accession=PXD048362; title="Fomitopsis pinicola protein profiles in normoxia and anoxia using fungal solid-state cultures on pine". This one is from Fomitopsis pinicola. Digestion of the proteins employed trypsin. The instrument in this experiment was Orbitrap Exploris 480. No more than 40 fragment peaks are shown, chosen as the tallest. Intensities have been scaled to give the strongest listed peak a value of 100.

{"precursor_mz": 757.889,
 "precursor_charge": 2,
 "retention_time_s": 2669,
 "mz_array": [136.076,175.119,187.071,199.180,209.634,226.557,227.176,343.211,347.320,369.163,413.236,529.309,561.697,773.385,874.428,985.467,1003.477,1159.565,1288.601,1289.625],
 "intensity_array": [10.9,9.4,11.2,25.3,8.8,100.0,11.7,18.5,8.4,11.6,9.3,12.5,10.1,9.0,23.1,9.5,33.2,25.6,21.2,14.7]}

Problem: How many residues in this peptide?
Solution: Residue count: 14.

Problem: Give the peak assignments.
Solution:
175.12 y1 +R
343.21 y3 +PA
529.31 y5 +SV
773.39 y7 +ED
874.43 y8 +T
1003.48 y9 +E
1159.57 y11 +GV
1288.60 y12 +E
227.18 b2 +IL
413.24 b4 +EG
985.47 y9-H2O
199.18 a2
187.07 internal EG

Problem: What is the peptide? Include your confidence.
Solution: ILEGVETEDSVPAR
Confidence: 99%

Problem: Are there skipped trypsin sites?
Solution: None were missed.